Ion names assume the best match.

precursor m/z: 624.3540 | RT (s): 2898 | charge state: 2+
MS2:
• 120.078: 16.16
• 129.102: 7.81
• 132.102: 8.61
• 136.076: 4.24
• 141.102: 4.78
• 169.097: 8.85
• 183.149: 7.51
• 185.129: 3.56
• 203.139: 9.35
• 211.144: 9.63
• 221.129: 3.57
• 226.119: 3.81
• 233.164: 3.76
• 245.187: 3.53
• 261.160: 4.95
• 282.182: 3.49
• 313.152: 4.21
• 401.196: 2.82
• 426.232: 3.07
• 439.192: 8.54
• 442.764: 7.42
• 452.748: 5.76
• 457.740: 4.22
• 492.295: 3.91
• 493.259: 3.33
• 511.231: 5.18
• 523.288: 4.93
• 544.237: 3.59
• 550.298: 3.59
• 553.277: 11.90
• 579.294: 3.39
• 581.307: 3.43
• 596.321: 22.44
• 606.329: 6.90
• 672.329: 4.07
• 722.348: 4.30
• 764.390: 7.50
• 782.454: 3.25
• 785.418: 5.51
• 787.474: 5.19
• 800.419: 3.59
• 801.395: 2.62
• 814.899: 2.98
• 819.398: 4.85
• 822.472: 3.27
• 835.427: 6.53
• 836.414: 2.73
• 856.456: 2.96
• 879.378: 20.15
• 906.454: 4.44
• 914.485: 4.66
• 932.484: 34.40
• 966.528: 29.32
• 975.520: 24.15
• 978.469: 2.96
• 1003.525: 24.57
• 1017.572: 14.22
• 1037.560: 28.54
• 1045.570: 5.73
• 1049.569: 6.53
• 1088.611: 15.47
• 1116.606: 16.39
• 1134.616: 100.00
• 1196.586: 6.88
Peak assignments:
132.102: y1 +L
203.139: y2 +A
822.472: y8
966.528: y10 +GS
1037.560: y11 +A
1134.616: y12 +P
211.144: b2 +IP
282.182: b3 +A
426.232: b5 +GS
785.418: b9
932.484: b10 +F
1045.570: b11 +L
523.288: b11++
1116.606: b12 +A
185.129: y2-H2O
457.740: b10-H2O++
550.298: b12-NH3++
183.149: a2
1017.572: a11
1088.611: a12
141.102: internal PA-CO
169.097: internal PA
226.119: internal PAG
233.164: internal FL-CO
261.160: internal FL
313.152: internal PAGS
Peptide call: IPAGSSGSKFLAL, 99%
Mods: none | Molecular formula: C57H94N14O17 | Theoretical neutral mass: 1246.6921 Da | Precursor error: +1.0 ppm | Intensity explained: 56% | Bond coverage: 8 of 12 | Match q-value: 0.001 | Protein match: Neurochondrin (NCDN, Q9UBB6) | Protein positions: 297-309 | Stretches of unproven order: G4-S5, S6-K9

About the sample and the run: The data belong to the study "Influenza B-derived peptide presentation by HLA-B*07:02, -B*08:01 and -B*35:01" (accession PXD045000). Organism: Homo sapiens. Recorded for this sample: strain: C1R.B*07:02; material: B-lymphoblastoid cells; genotype: transfected with HLA-B*07:02; treatment: uninfected; extract: HLA class I peptides immunopurified with W6/32 antibody; fraction: pool 3. Sample preparation did not include digestion with a protease. Spectrometer: Q Exactive.